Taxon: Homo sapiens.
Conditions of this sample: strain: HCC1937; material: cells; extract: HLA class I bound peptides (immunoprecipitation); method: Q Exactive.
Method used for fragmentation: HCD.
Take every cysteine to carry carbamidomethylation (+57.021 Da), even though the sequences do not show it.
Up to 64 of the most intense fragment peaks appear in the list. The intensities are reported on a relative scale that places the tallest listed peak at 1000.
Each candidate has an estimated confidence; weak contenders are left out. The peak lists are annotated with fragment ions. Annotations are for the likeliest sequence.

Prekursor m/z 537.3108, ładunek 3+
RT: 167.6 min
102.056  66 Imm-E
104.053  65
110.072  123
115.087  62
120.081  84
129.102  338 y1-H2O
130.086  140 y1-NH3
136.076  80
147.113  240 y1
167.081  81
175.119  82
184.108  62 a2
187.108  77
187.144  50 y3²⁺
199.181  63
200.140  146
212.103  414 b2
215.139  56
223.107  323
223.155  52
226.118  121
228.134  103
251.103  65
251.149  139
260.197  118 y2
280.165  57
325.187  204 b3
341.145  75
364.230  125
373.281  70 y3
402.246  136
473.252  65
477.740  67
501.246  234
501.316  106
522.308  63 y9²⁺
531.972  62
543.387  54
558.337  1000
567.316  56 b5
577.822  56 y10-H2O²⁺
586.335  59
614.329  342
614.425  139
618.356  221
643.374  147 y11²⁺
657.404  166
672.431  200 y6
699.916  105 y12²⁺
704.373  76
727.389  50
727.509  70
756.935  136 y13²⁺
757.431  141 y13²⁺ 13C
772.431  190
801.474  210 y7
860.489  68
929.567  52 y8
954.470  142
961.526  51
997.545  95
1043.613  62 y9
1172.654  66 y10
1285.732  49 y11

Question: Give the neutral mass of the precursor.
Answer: Applying (m/z − 1.00728) × 3 yields 1608.911 Da.

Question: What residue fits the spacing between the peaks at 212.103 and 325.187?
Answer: The match is leucine or isoleucine (L/I): gap 113.084, residue mass 113.084.

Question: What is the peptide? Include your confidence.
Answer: PNILENKEGLELLK
Confidence: 99%
Other candidates: none found

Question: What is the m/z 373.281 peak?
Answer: The identity of the m/z 373.281 peak is y3: the last 3 residues (LLK), charge 1+.

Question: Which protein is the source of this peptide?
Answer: Alpha-enolase (ENO1, P06733), residues 215 to 228.

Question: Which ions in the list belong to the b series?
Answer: b2, b3 and b5.